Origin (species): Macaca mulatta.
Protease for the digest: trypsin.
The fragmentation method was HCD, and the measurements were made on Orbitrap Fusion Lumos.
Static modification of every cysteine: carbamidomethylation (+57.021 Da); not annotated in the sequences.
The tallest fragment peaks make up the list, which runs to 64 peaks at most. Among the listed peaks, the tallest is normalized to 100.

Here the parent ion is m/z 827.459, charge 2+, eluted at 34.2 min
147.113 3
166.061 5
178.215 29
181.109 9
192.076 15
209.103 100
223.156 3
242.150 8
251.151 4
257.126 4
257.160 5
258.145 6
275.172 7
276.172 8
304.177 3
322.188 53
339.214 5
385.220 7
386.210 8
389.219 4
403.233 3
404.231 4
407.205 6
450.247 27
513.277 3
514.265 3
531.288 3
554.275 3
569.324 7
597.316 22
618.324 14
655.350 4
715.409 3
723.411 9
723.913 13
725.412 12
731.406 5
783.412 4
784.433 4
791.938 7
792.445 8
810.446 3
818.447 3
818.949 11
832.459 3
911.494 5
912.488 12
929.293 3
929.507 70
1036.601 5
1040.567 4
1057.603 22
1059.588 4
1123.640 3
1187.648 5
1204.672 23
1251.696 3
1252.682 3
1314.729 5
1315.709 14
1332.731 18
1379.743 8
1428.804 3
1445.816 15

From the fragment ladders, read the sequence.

The neutral mass of the precursor (m/z 827.459, 2+) is 1652.903 Da.

y ladder, read from the C-terminal end, beginning with water plus a proton (19.018):
y1 147.113: +128.095 = K
y2 275.172: +128.059 = Q
y3 403.233: +128.061 = Q
y4 531.288: +128.055 = Q
y5 618.324: +87.036 = S
y6 731.406: +113.082 = L/I
y7 832.459: +101.053 = T
y8 929.507: +97.048 = P
y9 1057.603: +128.096 = K
y10 1204.672: +147.069 = F
y11 1332.731: +128.059 = Q
y12 1445.816: +113.085 = L/I
Subtracting the last y ion from MH+: 208.09 = a gap that fits A + H (order open)

b ions in order from the N-terminus, measured from a proton (1.007):
b2 209.103: +208.096 = a gap that fits A + H (order open)
b3 322.188: +113.085 = L/I
b4 450.247: +128.059 = Q
b5 597.316: +147.069 = F
b6 725.412: +128.096 = K
b? 1036.601: +311.189 = an unassigned stretch
b? 1251.696: +215.095 = a gap that fits N + T, or Q + S (order open)
b? 1379.743: +128.047 = Q
Beyond the last b ion, up to the whole peptide (MH+, less water): 256.16 = a gap that fits K + Q (order open)

These steps get as far as <gap 208.096>LQFKPTLSQQQK, leaving the gaps open. Any L could be I.

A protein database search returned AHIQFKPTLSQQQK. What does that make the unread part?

208.096: AH, 208.096 by calculation
Total: 1652.900 Da calculated, 1652.903 Da from the precursor.

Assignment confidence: 99%
Labelled peaks:
147.11,y(1)
181.11,a(2)
209.10,b(2)
223.16,int(HI-CO)
242.15,int(IQ)
251.15,int(HI)
257.13,int(QQ)
257.16,y(2)-H2O
258.15,y(2)-NH3
275.17,y(2)
276.17,int(FK)
304.18,b(3)-H2O
322.19,b(3)
385.22,y(3)-H2O
389.22,int(IQF)
403.23,y(3)
404.23,int(QFK)
450.25,b(4)
513.28,y(4)-H2O
514.27,y(4)-NH3
531.29,y(4)
569.32,a(5)
597.32,b(5)
618.32,y(5)
723.41,y(12) 2+
723.91,y(12) 2+ isotope
725.41,b(6)
731.41,y(6)
791.94,y(13) 2+
792.45,y(13) 2+ isotope
818.45,p-H2O 2+
818.95,p-NH3 2+
832.46,y(7)
911.49,y(8)-H2O
912.49,y(8)-NH3
929.51,y(8)
1036.60,b(9)
1040.57,y(9)-NH3
1057.60,y(9)
1187.65,y(10)-NH3
1204.67,y(10)
1251.70,b(11)
1314.73,y(11)-H2O
1315.71,y(11)-NH3
1332.73,y(11)
1379.74,b(12)
1445.82,y(12)